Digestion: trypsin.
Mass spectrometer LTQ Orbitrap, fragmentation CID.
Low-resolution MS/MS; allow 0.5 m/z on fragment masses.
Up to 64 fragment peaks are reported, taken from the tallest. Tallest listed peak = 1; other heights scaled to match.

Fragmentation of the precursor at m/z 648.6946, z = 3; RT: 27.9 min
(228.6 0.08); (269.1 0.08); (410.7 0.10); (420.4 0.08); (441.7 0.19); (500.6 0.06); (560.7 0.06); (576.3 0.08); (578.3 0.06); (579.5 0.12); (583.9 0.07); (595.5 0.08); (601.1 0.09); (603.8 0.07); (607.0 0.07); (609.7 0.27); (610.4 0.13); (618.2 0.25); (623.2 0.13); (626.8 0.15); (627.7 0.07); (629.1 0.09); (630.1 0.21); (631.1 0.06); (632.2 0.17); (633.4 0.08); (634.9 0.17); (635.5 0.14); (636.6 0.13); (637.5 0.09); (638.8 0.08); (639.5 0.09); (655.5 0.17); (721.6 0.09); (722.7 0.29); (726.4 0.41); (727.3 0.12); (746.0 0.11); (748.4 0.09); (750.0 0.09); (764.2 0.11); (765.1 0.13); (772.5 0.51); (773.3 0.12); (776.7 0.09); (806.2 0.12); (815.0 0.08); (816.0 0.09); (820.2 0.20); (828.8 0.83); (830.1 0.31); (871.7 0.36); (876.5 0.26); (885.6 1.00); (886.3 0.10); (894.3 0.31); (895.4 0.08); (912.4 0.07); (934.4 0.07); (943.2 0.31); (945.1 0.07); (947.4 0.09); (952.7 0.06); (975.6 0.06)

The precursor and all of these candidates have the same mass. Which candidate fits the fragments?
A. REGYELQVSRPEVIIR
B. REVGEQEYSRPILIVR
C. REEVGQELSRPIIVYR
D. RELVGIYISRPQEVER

A; REGYELQVSRPEVIIR.

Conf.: 99%
Ion assignments:
  269.1 b2-NH3
  500.6 y4
  601.1 b10-H2O++
  609.7 b10++
  618.2 b5-NH3
  655.5 y11++
  726.4 y6
  727.3 y6 iso1
  748.4 b6
  772.5 b13++
  820.2 b14-H2O++
  828.8 b14++
  830.1 y14++
  876.5 b7
  885.6 b15++
  894.3 y15++
  975.6 b8